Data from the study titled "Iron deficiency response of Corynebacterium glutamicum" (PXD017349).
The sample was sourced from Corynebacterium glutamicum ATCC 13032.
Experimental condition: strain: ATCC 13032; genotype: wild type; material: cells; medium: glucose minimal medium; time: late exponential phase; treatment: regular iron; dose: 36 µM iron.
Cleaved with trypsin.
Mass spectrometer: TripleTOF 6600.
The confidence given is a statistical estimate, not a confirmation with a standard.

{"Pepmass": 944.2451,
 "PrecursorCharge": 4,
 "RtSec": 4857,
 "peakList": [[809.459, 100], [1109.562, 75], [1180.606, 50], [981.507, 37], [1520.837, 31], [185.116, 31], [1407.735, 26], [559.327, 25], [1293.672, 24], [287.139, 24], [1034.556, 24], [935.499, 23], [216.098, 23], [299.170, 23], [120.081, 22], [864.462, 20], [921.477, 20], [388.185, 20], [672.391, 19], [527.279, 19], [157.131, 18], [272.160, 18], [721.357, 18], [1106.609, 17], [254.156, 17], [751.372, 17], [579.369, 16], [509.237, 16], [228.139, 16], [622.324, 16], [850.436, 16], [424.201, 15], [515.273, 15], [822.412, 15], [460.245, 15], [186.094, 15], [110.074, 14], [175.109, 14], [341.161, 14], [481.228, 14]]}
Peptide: IASLEGGVHAVAFSSGQAATTNAILNLAGAGDHIVTSPR
ID confidence: very likely, 90%
Error: +0.4 ppm; Share of listed intensity explained: 62%; Cleavages seen: 14 of 38; Source protein: O-acetyl-L-homoserine sulfhydrylase (metY, Q79VI4); Protein positions: 78-116; Measured neutral mass: 3772.951 Da; Order taken from the database: I1-S3, L4-H9, A12-I24, G29-A30, G31-D32, T36-R39
Interpreted peaks:
y7: 809.459
y11: 1109.562
y12: 1180.606
y9: 981.507
y15: 1520.837
y14: 1407.735
y5: 559.327
y13: 1293.672
b11: 1034.556
b10: 935.499
int(TN): 216.098
int(NAI): 299.170
Imm-F: 120.081
b9: 864.462
y6: 672.391
a2: 157.131
b3: 272.160
y4: 460.245
Imm-H: 110.074